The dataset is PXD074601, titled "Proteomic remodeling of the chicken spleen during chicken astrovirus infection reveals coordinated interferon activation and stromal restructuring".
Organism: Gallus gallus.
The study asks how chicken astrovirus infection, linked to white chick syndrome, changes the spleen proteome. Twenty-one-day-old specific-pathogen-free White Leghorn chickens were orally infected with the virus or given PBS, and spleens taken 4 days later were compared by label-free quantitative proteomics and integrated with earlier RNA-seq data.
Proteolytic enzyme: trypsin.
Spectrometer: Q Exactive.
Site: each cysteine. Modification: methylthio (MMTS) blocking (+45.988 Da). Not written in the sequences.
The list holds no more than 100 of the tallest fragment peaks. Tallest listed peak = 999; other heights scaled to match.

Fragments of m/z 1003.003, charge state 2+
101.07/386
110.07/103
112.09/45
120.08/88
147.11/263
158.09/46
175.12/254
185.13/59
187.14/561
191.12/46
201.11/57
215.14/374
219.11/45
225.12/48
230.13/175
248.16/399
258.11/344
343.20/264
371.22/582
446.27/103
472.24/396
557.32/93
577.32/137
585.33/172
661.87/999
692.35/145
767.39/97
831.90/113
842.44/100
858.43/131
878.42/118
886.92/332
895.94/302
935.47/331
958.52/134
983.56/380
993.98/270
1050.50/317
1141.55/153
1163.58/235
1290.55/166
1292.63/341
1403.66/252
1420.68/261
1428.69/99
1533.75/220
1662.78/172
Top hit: TLQELQELDKDDESLTK, 99%
Matched intensity: 62%
Cleavages seen: 12 of 16
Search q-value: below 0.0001
Precursor neutral mass: 2003.991 Da
Assigned peaks:
ion	m/z
y(1)	147.11
y(2)	248.16
y(5)	577.32
y(6)	692.35
y(8)	935.47
y(9)	1050.50
y(10)	1163.58
y(11)	1292.63
y(12)	1420.68
y(13)	1533.75
y(13)++	767.39
y(14)	1662.78
y(14)++	831.90
y(15)++	895.94
b(2)	215.14
b(3)	343.20
b(4)	472.24
b(5)	585.33
b(7)	842.44
b(12)	1428.69
y(12)-NH3	1403.66
y(15)-H2O++	886.92
a(2)	187.14
int. QE	258.11
imm Q	101.07